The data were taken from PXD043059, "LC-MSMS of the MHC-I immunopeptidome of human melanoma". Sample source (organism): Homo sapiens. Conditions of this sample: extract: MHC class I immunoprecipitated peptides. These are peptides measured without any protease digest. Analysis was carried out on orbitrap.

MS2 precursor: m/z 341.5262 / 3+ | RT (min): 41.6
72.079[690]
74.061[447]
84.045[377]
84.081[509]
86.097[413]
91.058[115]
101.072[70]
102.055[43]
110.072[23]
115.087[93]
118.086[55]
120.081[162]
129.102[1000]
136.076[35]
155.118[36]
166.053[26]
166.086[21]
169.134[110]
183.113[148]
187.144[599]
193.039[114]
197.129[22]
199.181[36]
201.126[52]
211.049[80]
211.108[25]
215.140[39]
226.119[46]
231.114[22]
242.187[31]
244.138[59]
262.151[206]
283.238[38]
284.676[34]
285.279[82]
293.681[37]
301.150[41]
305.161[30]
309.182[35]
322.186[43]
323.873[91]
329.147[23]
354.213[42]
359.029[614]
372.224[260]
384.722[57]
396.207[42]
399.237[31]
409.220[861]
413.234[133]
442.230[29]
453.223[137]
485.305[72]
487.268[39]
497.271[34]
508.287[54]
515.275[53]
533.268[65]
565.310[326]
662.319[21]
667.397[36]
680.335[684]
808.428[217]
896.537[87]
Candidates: {"TIKDGVSRF": "99%"}
Theoretical neutral mass: 1021.5556 Da
Error: +1.1 ppm
Cleavages seen: 7 of 8
Protein match: Inositol polyphosphate multikinase (IPMK, Q8NFU5)
Protein positions: 206-214
Precursor neutral mass: 1021.557 Da
Order not shown by the fragments: T1-I2
Labelled peaks:
72.079[690] "Imm-V"
74.061[447] "a_1"
84.045[377] "unknown"
84.081[509] "Imm-K-NH3"
86.097[413] "Imm-L/I"
91.058[115] "unknown"
101.072[70] "unknown"
102.055[43] "unknown"
110.072[23] "unknown"
115.087[93] "unknown"
118.086[55] "unknown"
120.081[162] "Imm-F"
129.102[1000] "unknown"
136.076[35] "unknown"
155.118[36] "unknown"
166.053[26] "unknown"
166.086[21] "y_1"
169.134[110] "unknown"
183.113[148] "unknown"
187.144[599] "a_2"
193.039[114] "unknown"
197.129[22] "b_2-H2O"
199.181[36] "unknown"
201.126[52] "unknown"
211.049[80] "unknown"
211.108[25] "unknown"
215.140[39] "b_2"
226.119[46] "unknown"
231.114[22] "unknown"
242.187[31] "internal IK"
244.138[59] "internal SR"
262.151[206] "unknown"
283.238[38] "unknown"
284.676[34] "unknown"
285.279[82] "unknown"
293.681[37] "unknown"
301.150[41] "internal KDG"
305.161[30] "y_2-NH3"
309.182[35] "unknown"
322.186[43] "y_2"
323.873[91] "unknown"
329.147[23] "unknown"
354.213[42] "unknown"
359.029[614] "unknown"
372.224[260] "unknown"
384.722[57] "unknown"
396.207[42] "y_7-NH3++"
399.237[31] "unknown"
409.220[861] "y_3"
413.234[133] "unknown"
442.230[29] "unknown"
453.223[137] "unknown"
485.305[72] "unknown"
487.268[39] "unknown"
497.271[34] "b_5-H2O"
508.287[54] "y_4"
515.275[53] "b_5"
533.268[65] "unknown"
565.310[326] "y_5"
662.319[21] "y_6-H2O"
667.397[36] "unknown"
680.335[684] "y_6"
808.428[217] "y_7"
896.537[87] "unknown"